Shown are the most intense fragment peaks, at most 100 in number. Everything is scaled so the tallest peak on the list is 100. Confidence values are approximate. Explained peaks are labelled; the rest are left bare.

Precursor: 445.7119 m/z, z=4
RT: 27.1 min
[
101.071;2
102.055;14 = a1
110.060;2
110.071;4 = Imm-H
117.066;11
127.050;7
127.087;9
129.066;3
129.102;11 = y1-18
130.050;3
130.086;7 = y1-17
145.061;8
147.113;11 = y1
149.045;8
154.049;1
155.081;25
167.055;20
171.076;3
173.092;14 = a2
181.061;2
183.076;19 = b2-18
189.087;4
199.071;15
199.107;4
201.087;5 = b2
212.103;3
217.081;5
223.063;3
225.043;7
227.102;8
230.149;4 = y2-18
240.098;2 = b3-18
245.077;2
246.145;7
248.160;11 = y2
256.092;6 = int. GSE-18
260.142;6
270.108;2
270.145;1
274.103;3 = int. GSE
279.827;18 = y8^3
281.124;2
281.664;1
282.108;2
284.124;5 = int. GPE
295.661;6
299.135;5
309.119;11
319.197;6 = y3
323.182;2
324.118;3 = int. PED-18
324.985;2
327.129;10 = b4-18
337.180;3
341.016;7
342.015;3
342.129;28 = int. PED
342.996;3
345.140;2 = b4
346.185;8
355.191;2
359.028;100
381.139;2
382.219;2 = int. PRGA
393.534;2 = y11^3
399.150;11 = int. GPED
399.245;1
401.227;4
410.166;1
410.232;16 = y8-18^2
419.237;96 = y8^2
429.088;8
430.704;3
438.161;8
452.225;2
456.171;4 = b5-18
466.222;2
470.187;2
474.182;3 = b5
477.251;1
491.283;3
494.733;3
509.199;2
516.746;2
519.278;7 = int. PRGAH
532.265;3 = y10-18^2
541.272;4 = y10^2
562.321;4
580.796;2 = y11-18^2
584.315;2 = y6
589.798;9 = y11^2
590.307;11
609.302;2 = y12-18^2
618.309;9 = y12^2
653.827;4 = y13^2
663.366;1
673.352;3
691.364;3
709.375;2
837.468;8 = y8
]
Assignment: EAGSEAGPEDPRGAHATK
Probability correct: 99%
Share of listed intensity explained: 48%
Bonds covered: 11 of 17
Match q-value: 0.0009
Species: Equus caballus
Measured neutral mass: 1778.818 Da
Termini: one end was not made by the enzyme
Order not shown by the fragments: E1-A2, G3-S4, E9-D10, P11-R12, G13-H15

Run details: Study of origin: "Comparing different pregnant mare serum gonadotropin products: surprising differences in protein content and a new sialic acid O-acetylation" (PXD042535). Sample species: Equus caballus. Sample details: material: pregnant mare serum gonadotropin product; product: company D. Protein digestion was performed with trypsin. The data come from Q Exactive.